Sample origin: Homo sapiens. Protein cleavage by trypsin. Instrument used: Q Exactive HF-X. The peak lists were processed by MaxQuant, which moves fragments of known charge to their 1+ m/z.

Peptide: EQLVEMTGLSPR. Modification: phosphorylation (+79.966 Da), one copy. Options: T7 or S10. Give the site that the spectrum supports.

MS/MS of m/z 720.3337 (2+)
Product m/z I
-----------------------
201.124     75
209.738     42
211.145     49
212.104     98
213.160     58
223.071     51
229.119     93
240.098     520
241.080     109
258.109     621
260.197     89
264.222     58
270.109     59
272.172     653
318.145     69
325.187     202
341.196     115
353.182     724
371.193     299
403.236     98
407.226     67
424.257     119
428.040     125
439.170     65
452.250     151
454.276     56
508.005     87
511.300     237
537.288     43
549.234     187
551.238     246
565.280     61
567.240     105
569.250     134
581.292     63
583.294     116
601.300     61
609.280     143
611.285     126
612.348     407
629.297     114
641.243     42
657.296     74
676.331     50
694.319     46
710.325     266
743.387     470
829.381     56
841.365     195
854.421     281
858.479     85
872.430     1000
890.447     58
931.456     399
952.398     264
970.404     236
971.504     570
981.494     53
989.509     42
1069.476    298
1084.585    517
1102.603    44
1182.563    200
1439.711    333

The modification is on S10: EQLVEMTGLS(ph)PR. A modification at S10 accounts for y3 at 439.170 and y5 at 609.280, whereas one at T7 does not.

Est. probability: 99%
Annotated peaks:
  272.172 y2
  439.170 y3
  609.280 y5
  710.325 y6
  841.365 y7
  970.404 y8
  1069.476 y9
  1182.563 y10
  258.109 b2
  371.193 b3
  341.196 y3-H3PO4
  454.276 y4-H3PO4
  511.300 y5-H3PO4
  612.348 y6-H3PO4
  743.387 y7-H3PO4
  872.430 y8-H3PO4
  952.398 y8-H2O
  971.504 y9-H3PO4
  1084.585 y10-H3PO4
  240.098 b2-H2O
  241.080 b2-NH3
  353.182 b3-H2O
  452.250 b4-H2O
  581.292 b5-H2O
  201.124 internal-VE-CO
  213.160 internal-LV
  229.119 internal-VE